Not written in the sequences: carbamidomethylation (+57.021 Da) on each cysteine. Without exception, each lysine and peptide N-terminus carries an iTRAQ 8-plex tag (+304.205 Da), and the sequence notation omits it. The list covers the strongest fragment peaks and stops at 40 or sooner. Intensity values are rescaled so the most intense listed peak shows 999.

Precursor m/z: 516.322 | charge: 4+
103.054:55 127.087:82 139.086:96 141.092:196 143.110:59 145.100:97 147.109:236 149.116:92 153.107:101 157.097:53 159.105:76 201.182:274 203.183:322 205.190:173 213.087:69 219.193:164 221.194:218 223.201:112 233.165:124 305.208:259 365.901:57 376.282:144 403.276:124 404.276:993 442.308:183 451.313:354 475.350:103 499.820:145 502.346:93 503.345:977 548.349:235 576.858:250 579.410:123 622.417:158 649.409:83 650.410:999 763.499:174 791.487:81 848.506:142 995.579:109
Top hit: VVFIFGPDKK
ID confidence: 99%
Cleavages seen: 9 of 9
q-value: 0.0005
Order taken from the database: none
Annotation:
m/z 213.09: internal PD
m/z 305.21: cleaved tag
m/z 365.90: y4+++
m/z 376.28: a1+
m/z 404.28: b1+
m/z 442.31: y2++
m/z 451.31: y1+
m/z 475.35: a2+
m/z 499.82: y3++
m/z 503.35: b2+
m/z 548.35: y4++
m/z 576.86: y5++
m/z 622.42: a3+
m/z 650.41: b3+
m/z 763.50: b4+

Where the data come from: Sampled organism(s): Capra hircus. Conditions of this sample: strain: Anhui white goat; material: ovary; itraq mix: prepubertal and pubertal ovaries. The enzyme used for digestion was trypsin. Mass spectrometer: Q Exactive HF.